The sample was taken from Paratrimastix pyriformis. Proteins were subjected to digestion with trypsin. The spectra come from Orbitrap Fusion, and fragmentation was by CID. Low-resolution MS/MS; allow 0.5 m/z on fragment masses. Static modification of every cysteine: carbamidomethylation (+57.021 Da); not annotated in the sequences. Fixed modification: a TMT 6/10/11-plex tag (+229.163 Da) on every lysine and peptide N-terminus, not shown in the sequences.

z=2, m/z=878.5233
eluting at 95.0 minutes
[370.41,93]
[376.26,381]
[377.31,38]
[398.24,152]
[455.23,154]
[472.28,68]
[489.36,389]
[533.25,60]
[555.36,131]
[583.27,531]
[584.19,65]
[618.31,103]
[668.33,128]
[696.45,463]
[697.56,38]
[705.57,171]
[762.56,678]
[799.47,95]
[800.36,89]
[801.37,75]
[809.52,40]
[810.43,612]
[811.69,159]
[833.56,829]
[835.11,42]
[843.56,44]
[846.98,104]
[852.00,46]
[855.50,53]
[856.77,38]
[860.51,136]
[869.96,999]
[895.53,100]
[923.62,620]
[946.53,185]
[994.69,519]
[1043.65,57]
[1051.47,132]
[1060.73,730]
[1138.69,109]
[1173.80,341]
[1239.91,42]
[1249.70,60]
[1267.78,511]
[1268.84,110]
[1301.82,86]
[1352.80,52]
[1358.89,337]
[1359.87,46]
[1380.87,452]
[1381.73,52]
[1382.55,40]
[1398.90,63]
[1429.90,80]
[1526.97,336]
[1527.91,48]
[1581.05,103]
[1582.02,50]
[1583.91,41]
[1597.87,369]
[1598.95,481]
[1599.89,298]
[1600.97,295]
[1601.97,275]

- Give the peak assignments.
  precursor-H2O++ at 869.96, y6+ at 833.56, y8+ at 1060.73, y5+ at 762.56, b7+ at 923.62, b6+ at 810.43, b4+ at 583.27, b8+ at 994.69, b11+ at 1267.78, b5+ at 696.45, b12+ at 1380.87, y2+ at 489.36, y1+ at 376.26, y9+ at 1173.80, y11+ at 1358.89, y7+ at 946.53, y4+ at 705.57, b3+ at 455.23, b2+ at 398.24, a4+ at 555.36, b11+ 13C at 1268.84, b10+ at 1138.69, y3+ at 618.31, a2+ at 370.41, y10+ at 1301.82, y12+ at 1429.90, b4+ 13C at 584.19, b11-H2O+ at 1249.70, y8-NH3+ at 1043.65, a12+ at 1352.80, b12+ 13C at 1381.73, y11+ 13C at 1359.87, b5+ 13C at 697.56, y1+ 13C at 377.31

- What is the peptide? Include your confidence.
  PAGQINIAGSEIK - high, 99%

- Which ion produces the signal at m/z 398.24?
  That's b2+ at m/z 398.24, in other words the first 2 residues (PA), charge 1+.

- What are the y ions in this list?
  y1, y2, y3, y4, y5, y6, y7, y8, y9, y10, y11 and y12.

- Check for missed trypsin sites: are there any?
  The peptide contains none.